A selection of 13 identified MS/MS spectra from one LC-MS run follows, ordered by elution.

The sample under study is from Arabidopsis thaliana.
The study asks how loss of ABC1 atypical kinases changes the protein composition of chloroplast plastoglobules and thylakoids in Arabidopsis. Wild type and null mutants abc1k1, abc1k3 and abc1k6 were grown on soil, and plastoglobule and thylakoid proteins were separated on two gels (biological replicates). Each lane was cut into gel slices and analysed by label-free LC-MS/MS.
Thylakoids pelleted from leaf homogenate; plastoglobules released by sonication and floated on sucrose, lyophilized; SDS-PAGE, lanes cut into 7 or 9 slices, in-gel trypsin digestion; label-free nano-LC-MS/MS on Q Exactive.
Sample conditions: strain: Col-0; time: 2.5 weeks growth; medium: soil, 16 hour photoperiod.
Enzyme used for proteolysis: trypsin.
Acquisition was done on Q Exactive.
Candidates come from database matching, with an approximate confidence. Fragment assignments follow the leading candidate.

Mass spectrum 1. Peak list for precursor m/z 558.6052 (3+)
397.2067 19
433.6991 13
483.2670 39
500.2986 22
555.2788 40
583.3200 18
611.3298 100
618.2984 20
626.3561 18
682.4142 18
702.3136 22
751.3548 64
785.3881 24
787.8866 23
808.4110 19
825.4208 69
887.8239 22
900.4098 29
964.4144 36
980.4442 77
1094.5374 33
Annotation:
- y3, 397.2067
- b4, 483.2670
- y5, 555.2788
- b5, 611.3298
- y6, 702.3136
- y7-CH4SO, 785.3881
- b7, 825.4208
- y8-CH4SO, 900.4098
- y8, 964.4144
First choice: TRPQQVDFM(ox)SAYSK
Probability correct: 99%
Intensity explained: 52% | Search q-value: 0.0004

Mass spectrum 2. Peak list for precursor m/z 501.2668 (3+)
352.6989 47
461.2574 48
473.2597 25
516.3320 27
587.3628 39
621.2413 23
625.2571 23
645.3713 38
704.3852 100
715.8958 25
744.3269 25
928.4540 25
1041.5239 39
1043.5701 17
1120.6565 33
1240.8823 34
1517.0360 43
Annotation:
- y3, 461.2574
- y5, 645.3713
- b6, 744.3269
- b8, 928.4540
- b9, 1041.5239
First choice: KYEHGEIAIWQK
Probability correct: 90%
Intensity explained: 29% | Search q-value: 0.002

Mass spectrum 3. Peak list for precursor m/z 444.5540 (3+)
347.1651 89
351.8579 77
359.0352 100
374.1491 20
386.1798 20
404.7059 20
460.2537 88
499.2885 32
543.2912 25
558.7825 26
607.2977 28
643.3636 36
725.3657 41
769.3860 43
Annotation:
- y3, 347.1651
- int THF, 386.1798
- y4, 460.2537
- y5-CH4SO, 543.2912
- y5, 607.2977
- b6, 725.3657
- y7-CH4SO, 769.3860
First choice: LTHFPEM(ox)LDGR
Probability correct: 90%
Intensity explained: 52% | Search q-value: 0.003

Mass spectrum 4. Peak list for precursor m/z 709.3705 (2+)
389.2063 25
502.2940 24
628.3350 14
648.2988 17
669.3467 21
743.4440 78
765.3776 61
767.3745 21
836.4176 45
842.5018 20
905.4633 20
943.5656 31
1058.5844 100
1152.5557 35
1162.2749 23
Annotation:
- y4, 502.2940
- y6, 743.4440
- y7, 842.5018
- y8, 943.5656
- y9, 1058.5844
First choice: SNGTDTVLQLNQK
Probability correct: 90%
Intensity explained: 47% | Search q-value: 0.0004

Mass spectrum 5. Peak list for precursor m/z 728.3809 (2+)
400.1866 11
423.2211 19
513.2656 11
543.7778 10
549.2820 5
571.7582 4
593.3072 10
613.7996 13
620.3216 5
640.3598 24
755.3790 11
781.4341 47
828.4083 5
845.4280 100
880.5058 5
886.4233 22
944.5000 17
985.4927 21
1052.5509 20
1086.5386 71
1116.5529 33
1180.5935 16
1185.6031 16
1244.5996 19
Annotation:
- y10²⁺, 543.7778
- y11²⁺, 593.3072
- y6, 640.3598
- y7, 755.3790
- y8, 886.4233
- y9, 985.4927
- y10, 1086.5386
- y11, 1185.6031
First choice: GNVVTVMDHGASLR
Probability correct: 90%
Intensity explained: 36% | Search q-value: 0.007

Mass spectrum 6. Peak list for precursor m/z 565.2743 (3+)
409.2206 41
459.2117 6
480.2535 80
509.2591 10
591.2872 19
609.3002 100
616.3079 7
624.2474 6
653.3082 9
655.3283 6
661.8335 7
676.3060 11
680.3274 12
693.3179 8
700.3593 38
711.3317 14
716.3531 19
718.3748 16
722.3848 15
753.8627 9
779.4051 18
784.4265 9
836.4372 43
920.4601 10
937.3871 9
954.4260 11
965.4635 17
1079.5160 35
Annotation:
- y3, 409.2206
- y4, 480.2535
- y5-H2O, 591.2872
- y5, 609.3002
- y12-NH3²⁺, 653.3082
- y12²⁺, 661.8335
- b6-H2O, 711.3317
- y13²⁺, 718.3748
- y6, 722.3848
- y7, 779.4051
- y8, 836.4372
- b9-H2O, 954.4260
- y9, 965.4635
- y10, 1079.5160
First choice: EEIDKNEGGLEAFSR
Probability correct: 99%
Intensity explained: 73% | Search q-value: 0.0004

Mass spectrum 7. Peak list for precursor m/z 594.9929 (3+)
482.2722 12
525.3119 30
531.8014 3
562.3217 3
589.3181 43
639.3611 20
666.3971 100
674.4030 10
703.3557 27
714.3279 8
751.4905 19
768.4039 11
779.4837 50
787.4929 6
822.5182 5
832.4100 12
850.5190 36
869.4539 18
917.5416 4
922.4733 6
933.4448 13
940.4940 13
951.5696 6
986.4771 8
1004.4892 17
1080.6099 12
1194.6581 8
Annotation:
- b4, 482.2722
- b10-H2O²⁺, 531.8014
- y5, 589.3181
- y6-CH4SO, 639.3611
- b6, 666.3971
- y6, 703.3557
- a7, 751.4905
- y7-CH4SO, 768.4039
- b7, 779.4837
- y7, 832.4100
- b8, 850.5190
- y8-CH4SO, 869.4539
- y8, 933.4448
- y9-CH4SO, 940.4940
- b9, 951.5696
- y9-H2O, 986.4771
- y9, 1004.4892
- b10, 1080.6099
- b11, 1194.6581
First choice: RPEVIAIATENPM(ox)AVR
Probability correct: 90%
Intensity explained: 86% | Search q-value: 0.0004

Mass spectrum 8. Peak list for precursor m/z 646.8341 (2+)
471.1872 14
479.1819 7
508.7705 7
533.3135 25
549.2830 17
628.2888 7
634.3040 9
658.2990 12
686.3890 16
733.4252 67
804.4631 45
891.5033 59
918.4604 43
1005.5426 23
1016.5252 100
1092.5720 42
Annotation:
- b5-H2O, 471.1872
- y4, 533.3135
- y6, 733.4252
- y7, 804.4631
- y8, 891.5033
- y9, 1005.5426
- y10, 1092.5720
First choice: EASNSASLC(cam)ILK
Probability correct: 99%
Intensity explained: 56% | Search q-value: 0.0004

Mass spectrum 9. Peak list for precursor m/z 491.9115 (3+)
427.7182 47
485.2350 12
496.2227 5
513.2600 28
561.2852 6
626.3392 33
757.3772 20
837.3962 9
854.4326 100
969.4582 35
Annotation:
- y7²⁺, 427.7182
- y8²⁺, 485.2350
- y4-NH3, 496.2227
- y4, 513.2600
- y5, 626.3392
- y6, 757.3772
- y7-NH3, 837.3962
- y7, 854.4326
- y8, 969.4582
First choice: IYDIDPMLNSHR
Probability correct: 90%
Intensity explained: 98% | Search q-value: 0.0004

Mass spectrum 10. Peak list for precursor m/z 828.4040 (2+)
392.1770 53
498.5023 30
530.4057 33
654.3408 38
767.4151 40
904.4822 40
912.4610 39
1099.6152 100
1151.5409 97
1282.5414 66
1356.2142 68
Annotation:
- b3, 392.1770
- y5, 654.3408
- y6, 767.4151
- y7, 904.4822
- y9, 1151.5409
First choice: IDYLC(cam)SHLC(cam)FLSK
Probability correct: 90%
Intensity explained: 44% | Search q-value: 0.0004

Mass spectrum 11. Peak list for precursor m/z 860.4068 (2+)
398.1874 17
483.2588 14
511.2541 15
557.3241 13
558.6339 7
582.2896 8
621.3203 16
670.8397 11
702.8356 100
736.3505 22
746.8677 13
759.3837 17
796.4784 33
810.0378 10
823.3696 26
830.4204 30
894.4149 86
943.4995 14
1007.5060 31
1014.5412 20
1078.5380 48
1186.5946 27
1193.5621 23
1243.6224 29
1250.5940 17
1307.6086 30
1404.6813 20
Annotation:
- int PGGDAL, 511.2541
- y4-CH4SO, 557.3241
- y4, 621.3203
- y13-CH4SO²⁺, 670.8397
- y13²⁺, 702.8356
- y5, 736.3505
- y6-CH4SO, 759.3837
- y6, 823.3696
- y7-CH4SO, 830.4204
- y7, 894.4149
- y8-CH4SO, 943.4995
- y8, 1007.5060
- y9-CH4SO, 1014.5412
- y9, 1078.5380
- y11-CH4SO, 1186.5946
- y10, 1193.5621
- y11, 1250.5940
- y12, 1307.6086
- y13, 1404.6813
First choice: IDSPGGDALASDLM(ox)WR
Probability correct: 98%
Intensity explained: 81% | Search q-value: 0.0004

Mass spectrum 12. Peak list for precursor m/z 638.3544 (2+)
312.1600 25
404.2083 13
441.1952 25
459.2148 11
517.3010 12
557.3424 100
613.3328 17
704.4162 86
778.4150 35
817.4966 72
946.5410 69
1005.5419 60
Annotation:
- b3-H2O, 312.1600
- b4-H2O, 441.1952
- b4, 459.2148
- y5, 557.3424
- y6, 704.4162
- y7, 817.4966
- y8, 946.5410
First choice: ESIELFPTLAR
Probability correct: 90%
Intensity explained: 74% | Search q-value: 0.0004

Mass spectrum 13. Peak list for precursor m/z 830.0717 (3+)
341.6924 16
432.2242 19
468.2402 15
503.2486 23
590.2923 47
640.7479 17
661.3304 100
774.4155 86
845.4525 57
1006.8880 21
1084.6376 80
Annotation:
- y3, 432.2242
- y5, 590.2923
- y6, 661.3304
- y7, 774.4155
- y8, 845.4525
First choice: DLGSLVAFEDGTSTSYALASAQER
Probability correct: 90%
Intensity explained: 64% | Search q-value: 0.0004